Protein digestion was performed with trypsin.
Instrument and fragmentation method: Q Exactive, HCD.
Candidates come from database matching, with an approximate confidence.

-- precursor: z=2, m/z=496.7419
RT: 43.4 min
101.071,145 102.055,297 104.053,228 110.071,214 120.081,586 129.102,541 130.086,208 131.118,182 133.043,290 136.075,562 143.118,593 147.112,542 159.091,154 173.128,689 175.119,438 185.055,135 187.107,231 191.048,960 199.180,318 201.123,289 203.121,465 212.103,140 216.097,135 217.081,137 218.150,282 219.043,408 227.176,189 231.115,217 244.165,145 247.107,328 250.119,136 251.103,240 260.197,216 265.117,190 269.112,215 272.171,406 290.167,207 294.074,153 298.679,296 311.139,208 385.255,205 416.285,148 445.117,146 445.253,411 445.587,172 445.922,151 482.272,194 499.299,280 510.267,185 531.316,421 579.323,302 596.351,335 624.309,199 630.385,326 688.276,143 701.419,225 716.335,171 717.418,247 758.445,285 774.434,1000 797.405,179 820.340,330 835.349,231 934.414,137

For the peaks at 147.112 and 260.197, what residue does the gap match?
Difference 113.085, in line with leucine or isoleucine (L/I) (residue mass 113.084).

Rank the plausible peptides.
DCGSVDGVIK (99%)

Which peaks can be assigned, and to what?
y1-H2O 129.102; y1-NH3 130.086; y1 147.112; a2 191.048; b2 219.043; y2 260.197; y4 416.285; y5 531.316; y6 630.385; y7 717.418; y8 774.434

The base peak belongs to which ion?
m/z 774.434 is identified as y8, representing the last 8 residues (GSVDGVIK), charge 1+.